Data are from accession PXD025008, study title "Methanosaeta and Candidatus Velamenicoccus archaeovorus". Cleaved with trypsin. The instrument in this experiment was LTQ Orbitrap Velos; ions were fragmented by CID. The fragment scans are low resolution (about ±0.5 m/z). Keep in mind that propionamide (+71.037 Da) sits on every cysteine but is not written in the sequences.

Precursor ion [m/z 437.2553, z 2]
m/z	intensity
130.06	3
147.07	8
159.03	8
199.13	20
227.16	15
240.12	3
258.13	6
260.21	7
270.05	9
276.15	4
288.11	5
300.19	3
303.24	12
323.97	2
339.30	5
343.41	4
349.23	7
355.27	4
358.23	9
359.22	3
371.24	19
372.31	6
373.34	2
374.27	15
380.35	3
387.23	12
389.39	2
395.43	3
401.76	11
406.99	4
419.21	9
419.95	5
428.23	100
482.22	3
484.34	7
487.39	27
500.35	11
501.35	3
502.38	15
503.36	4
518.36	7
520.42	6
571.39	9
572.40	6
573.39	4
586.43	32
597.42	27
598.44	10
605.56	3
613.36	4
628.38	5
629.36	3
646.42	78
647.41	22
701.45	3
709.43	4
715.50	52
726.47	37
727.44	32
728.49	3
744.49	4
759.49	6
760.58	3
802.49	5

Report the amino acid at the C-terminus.
Lysine, i.e. K.

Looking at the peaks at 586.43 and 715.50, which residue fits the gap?
It works out to 129.07, which fits glutamate (E) (residue mass 129.04).

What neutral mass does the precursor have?
872.496 Da. Working: subtract the proton mass 1.00728 from the m/z, then multiply by 2.

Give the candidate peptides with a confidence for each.
ASEVLAGVK 0.99

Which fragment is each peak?
147.07: y1, 159.03: b2, 260.21: a3, 270.05: b3-H2O, 288.11: b3, 303.24: y3, 358.23: y7²⁺, 374.27: y4, 387.23: b4, 401.76: y8²⁺, 428.23: parent-H2O²⁺, 482.22: b5-H2O, 487.39: y5, 500.35: b5, 501.35: b5 M+1, 571.39: b6, 586.43: y6, 628.38: b7, 709.43: b8-H2O, 715.50: y7, 802.49: y8

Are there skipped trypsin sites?
The peptide contains none.

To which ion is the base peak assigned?
For m/z 428.23, the assignment is parent-H2O²⁺: the whole peptide after loss of water.